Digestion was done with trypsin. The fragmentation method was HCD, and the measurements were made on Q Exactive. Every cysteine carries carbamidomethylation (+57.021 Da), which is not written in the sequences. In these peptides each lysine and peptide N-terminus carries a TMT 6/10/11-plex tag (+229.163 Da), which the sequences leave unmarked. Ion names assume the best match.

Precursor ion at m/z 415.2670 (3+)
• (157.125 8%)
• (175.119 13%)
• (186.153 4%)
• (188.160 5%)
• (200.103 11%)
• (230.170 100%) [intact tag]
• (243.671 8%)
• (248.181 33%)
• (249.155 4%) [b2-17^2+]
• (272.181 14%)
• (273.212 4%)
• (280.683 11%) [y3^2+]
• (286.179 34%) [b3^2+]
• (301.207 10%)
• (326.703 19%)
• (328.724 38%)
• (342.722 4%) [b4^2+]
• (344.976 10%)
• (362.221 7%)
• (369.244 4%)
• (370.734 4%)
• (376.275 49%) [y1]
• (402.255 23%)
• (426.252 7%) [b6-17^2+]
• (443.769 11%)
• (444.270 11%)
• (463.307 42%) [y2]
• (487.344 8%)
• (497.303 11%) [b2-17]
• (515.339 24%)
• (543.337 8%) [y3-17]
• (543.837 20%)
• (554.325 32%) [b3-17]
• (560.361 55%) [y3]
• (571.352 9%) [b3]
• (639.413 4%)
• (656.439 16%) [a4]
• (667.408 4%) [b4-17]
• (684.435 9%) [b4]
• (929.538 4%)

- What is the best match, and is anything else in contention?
  RQGIPSK
Estimated confidence: good

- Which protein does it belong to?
  Transcriptional adapter 2-beta (TADA2B, Q86TJ2), residues 384 to 390.

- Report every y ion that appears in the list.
  y1, y2 and y3.

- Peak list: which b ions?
  b3 and b4.